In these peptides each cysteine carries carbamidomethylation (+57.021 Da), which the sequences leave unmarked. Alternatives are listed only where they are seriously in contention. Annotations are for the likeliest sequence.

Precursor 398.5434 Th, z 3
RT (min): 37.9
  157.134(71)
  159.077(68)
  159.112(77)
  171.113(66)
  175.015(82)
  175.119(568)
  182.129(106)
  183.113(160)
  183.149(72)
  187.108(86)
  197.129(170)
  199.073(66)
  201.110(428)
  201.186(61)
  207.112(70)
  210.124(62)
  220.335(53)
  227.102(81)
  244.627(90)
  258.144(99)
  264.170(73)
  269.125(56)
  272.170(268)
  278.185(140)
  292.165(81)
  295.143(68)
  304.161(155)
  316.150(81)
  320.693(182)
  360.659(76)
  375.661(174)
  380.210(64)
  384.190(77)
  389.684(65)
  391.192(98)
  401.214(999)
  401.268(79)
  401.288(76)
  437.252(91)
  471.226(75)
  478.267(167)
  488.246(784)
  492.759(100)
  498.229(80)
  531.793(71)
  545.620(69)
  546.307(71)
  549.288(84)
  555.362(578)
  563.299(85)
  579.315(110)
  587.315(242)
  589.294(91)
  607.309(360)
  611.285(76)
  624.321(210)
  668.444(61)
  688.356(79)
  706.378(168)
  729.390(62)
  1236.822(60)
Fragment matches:
y3 401.214
y4 488.246
y1 175.119
y3^2 201.110
b5 607.309
y5 587.315
b6 706.378
b4 478.267
y2 304.161
a5 579.315
b5-H2O 589.294
y4^2 244.627
internal-SV 187.108
b2 292.165
internal-PE 227.102
internal-SVE 316.150
y3-NH3 384.190
internal-SV-CO 159.112
a2 264.170
Leading candidate: KYSVEVSPER
Est. probability: 99%
Next best: none in contention
Modified residues: none | Formula: C52H84N14O18 | Calculated monoisotopic mass: 1192.6088 Da | Precursor error: -0.4 ppm | Backbone bonds with an ion: 7 of 9 | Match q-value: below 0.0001 | Protein match: Aminotransferase (AspC family) (aspC3, O66737) | Residues whose order the peaks leave open: K1-Y2, S3-V4

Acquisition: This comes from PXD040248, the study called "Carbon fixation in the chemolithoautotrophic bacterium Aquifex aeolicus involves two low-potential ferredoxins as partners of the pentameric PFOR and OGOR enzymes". The sample was taken from Aquifex aeolicus. Recorded for this sample: strain: VF5; material: cells; medium: SME mineral medium with H2/CO2 and thiosulfate; time: late exponential phase; extract: soluble fraction. The enzyme used for digestion was trypsin. Note that the data were acquired on Q Exactive with HCD fragmentation.